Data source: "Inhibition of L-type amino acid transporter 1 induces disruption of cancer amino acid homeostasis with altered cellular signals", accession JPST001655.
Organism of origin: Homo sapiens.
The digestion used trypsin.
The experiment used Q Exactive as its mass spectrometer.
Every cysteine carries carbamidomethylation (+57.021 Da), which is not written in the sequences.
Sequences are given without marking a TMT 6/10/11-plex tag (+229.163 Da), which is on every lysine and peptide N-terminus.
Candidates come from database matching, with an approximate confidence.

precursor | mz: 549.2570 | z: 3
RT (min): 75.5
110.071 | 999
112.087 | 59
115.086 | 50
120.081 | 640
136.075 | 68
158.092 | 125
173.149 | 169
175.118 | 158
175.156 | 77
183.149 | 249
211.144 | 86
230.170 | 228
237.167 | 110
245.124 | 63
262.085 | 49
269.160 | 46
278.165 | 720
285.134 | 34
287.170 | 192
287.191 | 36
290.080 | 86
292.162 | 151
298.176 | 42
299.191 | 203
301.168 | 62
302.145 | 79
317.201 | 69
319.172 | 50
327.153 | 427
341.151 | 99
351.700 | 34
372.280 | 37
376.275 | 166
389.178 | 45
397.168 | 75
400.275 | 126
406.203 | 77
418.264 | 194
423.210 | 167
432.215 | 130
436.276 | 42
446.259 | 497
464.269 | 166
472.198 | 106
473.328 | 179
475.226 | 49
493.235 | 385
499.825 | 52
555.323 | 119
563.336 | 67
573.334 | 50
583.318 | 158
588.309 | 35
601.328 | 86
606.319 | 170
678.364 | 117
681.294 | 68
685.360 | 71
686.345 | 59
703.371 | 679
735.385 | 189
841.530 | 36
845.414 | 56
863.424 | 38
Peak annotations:
ion	m/z
y(1) +R	175.118
y(3) +GS	319.172
y(4) +S	406.203
y(5) +S	493.235
y(6) +L	606.319
y(7) +P	703.371
b(1) +S(ph)	397.168
b(3) +FH	681.294
b(3)²⁺	341.151
b(5)²⁺ +FD	472.198
y(1)-NH3	158.092
y(2)-NH3	245.124
y(3)-NH3	302.145
y(4)-NH3	389.178
y(5)-H2O	475.226
y(6)-H2O	588.309
y(7)-H2O	685.360
y(7)-NH3	686.345
b(2)-H3PO4	446.259
b(3)-H3PO4	583.318
b(3)-H3PO4²⁺	292.162
b(5)-H3PO4	845.414
b(5)-H3PO4²⁺	423.210
int PL-CO	183.149
int PL	211.144
int FH	285.134
int PLS	298.176
H immonium	110.071
R-NH3 immonium	112.087
F immonium	120.081
tag ion	230.170
First choice: S(ph)FHFDPLSSGSR
Conf.: 99%
Calculated mass: 1644.7500 Da | Share of listed intensity explained: 58% | Bonds covered: 8 of 11 | Species: Homo sapiens | Stretches of unproven order: F2-H3, F4-D5, G10-S11